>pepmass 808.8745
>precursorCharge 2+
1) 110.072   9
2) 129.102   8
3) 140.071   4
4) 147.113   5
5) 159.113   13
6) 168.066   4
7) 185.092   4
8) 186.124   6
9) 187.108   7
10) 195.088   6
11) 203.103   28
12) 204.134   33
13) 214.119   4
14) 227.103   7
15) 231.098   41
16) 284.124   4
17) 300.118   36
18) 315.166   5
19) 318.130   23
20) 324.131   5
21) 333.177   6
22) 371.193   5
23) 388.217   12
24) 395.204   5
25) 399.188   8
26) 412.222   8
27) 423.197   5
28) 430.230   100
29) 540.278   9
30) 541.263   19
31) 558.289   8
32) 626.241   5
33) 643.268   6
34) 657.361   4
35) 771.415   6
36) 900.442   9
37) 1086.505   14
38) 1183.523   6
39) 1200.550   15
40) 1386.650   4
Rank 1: TESVNGEENVQPEGK (prob. 99%)
Modifications: none; Elemental formula: C65H105N19O29; Monoisotopic mass: 1615.7326 Da; Precursor error: +1.2 ppm; Matched intensity: 82%; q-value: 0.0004; Measured neutral mass: 1615.734 Da
Marked peaks: 129.10 -> y1-H2O, 147.11 -> y1, 186.12 -> y2-H2O, 187.11 -> y2-NH3, 203.10 -> a2, 204.13 -> y2, 214.12 -> internal VN, 227.10 -> internal PE, 231.10 -> b2, 284.12 -> internal PEG, 300.12 -> b3-H2O, 315.17 -> y3-H2O, 318.13 -> b3, 333.18 -> y3, 399.19 -> b4-H2O, 412.22 -> y4-H2O, 430.23 -> y4, 540.28 -> y5-H2O, 541.26 -> y5-NH3, 558.29 -> y5, 657.36 -> y6, 900.44 -> y8, 1086.51 -> y10, 1183.52 -> y11-NH3, 1200.55 -> y11, 1386.65 -> y13

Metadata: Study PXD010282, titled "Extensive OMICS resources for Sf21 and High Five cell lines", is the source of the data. Organisms in this study: Spodoptera frugiperda and Trichoplusia ni. Sample details: strain: Sf21; material: cells; extract: tryptic peptides, high pH reversed-phase prefractionated; method: MaxQuant Andromeda peak list, HCD FTMS. Digestion enzyme: trypsin. Processing: isotope clusters collapsed and converted to charge 1; other peaks left as measured.